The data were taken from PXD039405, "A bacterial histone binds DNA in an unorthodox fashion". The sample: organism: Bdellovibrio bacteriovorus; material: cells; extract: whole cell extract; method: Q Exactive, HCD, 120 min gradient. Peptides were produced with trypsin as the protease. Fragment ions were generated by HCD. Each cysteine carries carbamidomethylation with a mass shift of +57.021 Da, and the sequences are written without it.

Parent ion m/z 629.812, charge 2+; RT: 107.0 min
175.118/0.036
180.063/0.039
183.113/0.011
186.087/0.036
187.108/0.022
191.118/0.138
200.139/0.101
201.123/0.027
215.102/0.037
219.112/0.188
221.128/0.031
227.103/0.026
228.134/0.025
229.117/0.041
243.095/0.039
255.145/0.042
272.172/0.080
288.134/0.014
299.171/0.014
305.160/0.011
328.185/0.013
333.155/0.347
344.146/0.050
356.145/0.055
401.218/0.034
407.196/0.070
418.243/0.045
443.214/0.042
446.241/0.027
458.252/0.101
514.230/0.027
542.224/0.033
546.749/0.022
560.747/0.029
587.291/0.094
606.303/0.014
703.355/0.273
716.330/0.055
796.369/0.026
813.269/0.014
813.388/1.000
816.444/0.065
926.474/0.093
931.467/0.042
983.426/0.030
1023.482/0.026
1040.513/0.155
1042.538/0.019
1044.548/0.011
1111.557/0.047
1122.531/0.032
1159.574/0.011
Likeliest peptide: FANLPEEWPR (prob. 0.99)
Intensity explained: 74%; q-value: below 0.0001; Source protein: Uncharacterized protein (Bd3757, Q6MH08); Organism: Bdellovibrio bacteriovorus; Residues the ladder does not order: none
Fragment matches: y1 (175.118) | y2 (272.172) | y3 (458.252) | y4 (587.291) | y5 (716.330) | y6 (813.388) | y6++ (407.196) | y7 (926.474) | y8 (1040.513) | y9 (1111.557) | b2 (219.112) | b3 (333.155) | b4 (446.241) | y2-NH3 (255.145) | y6-NH3 (796.369) | y8-NH3 (1023.482) | a2 (191.118) | a3 (305.160) | a4 (418.243) | internal-AN (186.087) | internal-NL-CO (200.139) | internal-PE (227.103) | internal-NL (228.134) | internal-ANL (299.171) | internal-PEE (356.145) | internal-PEEW (542.224)
Apparently also in the isolation window: VDLDLPTMQAR/2 at m/z 629.83, with b2 (215.102) | b3 (328.185) | b4 (443.214) | y5 (606.303) | y6 (703.355) | y7 (816.444) | y8 (931.467) | y9 (1044.548) | y10 (1159.574)